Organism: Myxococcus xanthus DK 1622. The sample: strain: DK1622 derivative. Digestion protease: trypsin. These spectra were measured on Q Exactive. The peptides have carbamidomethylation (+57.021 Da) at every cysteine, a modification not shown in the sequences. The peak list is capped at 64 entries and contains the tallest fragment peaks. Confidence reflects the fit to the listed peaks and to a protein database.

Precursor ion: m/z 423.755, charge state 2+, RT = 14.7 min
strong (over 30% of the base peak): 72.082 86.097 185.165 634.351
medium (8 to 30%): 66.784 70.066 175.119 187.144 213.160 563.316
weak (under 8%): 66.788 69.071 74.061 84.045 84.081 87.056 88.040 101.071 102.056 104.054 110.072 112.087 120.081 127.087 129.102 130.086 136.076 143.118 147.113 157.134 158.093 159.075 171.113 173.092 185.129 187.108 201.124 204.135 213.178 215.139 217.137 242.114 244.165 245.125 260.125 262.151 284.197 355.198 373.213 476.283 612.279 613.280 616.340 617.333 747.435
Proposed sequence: VLATTVSR
Assignment confidence: 99%
Monoisotopic mass: 845.4971 Da
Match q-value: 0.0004
Protein: histidinol-phosphate transaminase (HNV28_15695, A0A7Y4MR89)
Residues: 41-48
Taxon: Myxococcus xanthus
Precursor neutral mass: 845.495 Da
Stretches of unproven order: T4-V6
Annotation: 72.082 = imm. V; 74.061 = imm. T; 86.097 = imm. L/I; 112.087 = imm. R-NH3; 157.134 = int LA-CO; 158.093 = y1-NH3; 173.092 = int AT; 175.119 = y1; 185.129 = int LA; 185.165 = a2; 187.108 = int VS; 201.124 = int TV; 213.160 = b2; 245.125 = y2-NH3; 262.151 = y2; 284.197 = b3; 563.316 = y5; 616.340 = y6-H2O; 634.351 = y6; 747.435 = y7